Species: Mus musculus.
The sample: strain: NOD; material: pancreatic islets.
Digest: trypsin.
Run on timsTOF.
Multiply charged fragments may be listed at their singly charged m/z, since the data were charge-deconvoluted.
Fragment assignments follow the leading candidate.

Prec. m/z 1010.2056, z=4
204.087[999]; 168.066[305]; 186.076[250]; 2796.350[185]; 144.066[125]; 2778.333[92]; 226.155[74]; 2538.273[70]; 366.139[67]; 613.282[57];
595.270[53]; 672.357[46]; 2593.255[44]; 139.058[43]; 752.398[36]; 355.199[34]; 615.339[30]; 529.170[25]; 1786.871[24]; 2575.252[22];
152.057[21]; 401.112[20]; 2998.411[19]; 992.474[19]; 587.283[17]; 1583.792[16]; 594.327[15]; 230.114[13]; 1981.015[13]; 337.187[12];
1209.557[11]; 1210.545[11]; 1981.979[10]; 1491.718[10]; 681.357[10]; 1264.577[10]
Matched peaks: -
Peptide: no peptide assigned